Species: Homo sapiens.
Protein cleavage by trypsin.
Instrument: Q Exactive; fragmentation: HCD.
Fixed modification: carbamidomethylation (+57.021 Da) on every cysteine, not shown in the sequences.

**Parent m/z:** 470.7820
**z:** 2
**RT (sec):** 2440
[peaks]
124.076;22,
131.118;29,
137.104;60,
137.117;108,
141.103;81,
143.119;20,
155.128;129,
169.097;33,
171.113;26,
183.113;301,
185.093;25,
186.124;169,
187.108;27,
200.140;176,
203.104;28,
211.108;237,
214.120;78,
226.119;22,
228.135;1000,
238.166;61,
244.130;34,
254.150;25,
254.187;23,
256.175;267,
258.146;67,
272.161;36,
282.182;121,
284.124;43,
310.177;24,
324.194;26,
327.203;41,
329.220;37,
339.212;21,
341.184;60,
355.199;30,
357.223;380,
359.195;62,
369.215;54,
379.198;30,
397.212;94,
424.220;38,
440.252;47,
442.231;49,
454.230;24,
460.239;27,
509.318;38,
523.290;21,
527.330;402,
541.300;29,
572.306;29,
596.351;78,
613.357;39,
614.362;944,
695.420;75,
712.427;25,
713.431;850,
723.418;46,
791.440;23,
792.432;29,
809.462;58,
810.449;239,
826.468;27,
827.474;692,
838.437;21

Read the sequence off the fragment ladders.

The precursor m/z of 470.7820 at charge 2+ translates to a neutral mass of 939.549 Da.

The y ladder begins at 19.018 (water plus a proton) and is read from the C-terminus:
y1 155.128: +136.110 = K(+8.01)
y2 256.175: +101.047 = T
y3 357.223: +101.048 = T
y5 527.330: +170.107 = perhaps A + V, or G + L/I (order unknown)
y6 614.362: +87.032 = S
y7 713.431: +99.069 = V
y8 827.474: +114.043 = N
What is left from the last y ion to MH+: 113.08 = L/I

Reading the b ions from the N-terminus, with a proton (1.007) as the start:
b2 228.135: +227.128 = perhaps A + R, or L/I + N, or Q + V (order unknown)
b3 327.203: +99.068 = V

Partial sequence: LNVS<170.107>TTK[Label:13C(6)15N(2)]. Mass does not tell L from I, so L stands for either.

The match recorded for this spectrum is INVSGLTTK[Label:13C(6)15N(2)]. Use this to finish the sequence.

- GL: calculated 170.106, observed 170.107
The whole peptide comes to 939.548 Da, against 939.549 measured.

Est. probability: 99%
Fragment assignments: {"228.14": "b2", "614.36": "y6", "713.43": "y7", "827.47": "y8", "527.33": "y5", "357.22": "y3", "256.18": "y2", "810.45": "y8-NH3", "211.11": "b2-NH3", "200.14": "a2", "186.12": "int NV-CO", "155.13": "y1", "137.12": "y1-H2O", "397.21": "b4-NH3", "596.35": "y6-H2O", "214.12": "int NV", "695.42": "y7-H2O", "258.15": "int SGL", "359.20": "int SGLT", "238.17": "y2-H2O", "809.46": "y8-H2O", "327.20": "b3", "509.32": "y5-H2O", "272.16": "int GLT", "244.13": "int VSG", "169.10": "int VS-H2O", "203.10": "int TT", "187.11": "int VS", "171.11": "int GL", "185.09": "int TT-H2O", "254.15": "int GLT-H2O", "310.18": "b3-NH3", "454.23": "b5-NH3", "226.12": "int VSG-H2O", "339.21": "y3-H2O", "143.12": "int GL-CO"}